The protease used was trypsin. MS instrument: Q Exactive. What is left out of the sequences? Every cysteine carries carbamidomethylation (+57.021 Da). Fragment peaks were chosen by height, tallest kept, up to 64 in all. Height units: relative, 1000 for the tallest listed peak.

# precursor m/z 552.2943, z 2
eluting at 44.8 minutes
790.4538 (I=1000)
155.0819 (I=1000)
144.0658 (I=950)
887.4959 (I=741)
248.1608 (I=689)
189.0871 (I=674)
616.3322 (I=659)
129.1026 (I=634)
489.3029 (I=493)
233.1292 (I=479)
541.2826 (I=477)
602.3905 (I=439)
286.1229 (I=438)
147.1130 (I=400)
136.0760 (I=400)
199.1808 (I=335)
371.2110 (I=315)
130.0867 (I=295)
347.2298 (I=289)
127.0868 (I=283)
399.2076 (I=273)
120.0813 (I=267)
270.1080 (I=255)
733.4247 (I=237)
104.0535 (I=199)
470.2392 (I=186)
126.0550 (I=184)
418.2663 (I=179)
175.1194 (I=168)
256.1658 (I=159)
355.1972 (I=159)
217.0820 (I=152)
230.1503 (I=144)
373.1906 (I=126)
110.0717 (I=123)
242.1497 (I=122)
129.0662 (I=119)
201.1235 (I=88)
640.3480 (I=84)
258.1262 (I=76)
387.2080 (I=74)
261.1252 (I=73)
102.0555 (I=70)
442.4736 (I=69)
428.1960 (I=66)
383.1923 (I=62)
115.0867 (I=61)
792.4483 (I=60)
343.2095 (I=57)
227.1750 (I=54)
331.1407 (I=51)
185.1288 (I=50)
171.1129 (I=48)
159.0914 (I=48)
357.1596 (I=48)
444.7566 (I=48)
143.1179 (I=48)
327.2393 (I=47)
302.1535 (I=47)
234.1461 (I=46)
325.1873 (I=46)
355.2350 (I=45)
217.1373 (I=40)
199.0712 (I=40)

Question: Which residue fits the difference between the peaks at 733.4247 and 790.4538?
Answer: The gap amounts to 57.0291; the matching residue is glycine (G) at residue mass 57.0215.

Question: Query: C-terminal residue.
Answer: The residue is lysine (K).

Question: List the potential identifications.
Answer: DTPGMIAAVTK
Posterior probability: 0.99
Could also be: none in contention

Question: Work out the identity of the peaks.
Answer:
m/z 790.4538: y8
m/z 887.4959: y9
m/z 248.1608: y2
m/z 189.0871: a2
m/z 129.1026: y1-H2O
m/z 489.3029: y5
m/z 541.2826: int PGMIAA
m/z 602.3905: y6
m/z 286.1229: int PGM
m/z 147.1130: y1
m/z 130.0867: y1-NH3
m/z 347.2298: y3
m/z 399.2076: int PGMI
m/z 733.4247: y7
m/z 104.0535: Imm-M
m/z 418.2663: y4
m/z 256.1658: int IAA
m/z 217.0820: b2
m/z 230.1503: y2-H2O
m/z 373.1906: int GMIA
m/z 242.1497: int AAV
m/z 387.2080: int MIAA
m/z 302.1535: int GMI
m/z 355.2350: int IAAV
m/z 199.0712: b2-H2O

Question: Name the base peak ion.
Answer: The peak at m/z 790.4538 is y8: the last 8 residues (GMIAAVTK), charge 1+.

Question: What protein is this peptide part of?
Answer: L-serine dehydratase (sdaAB, A0A0B7GT57, Treponema phagedenis), residues 153 to 163.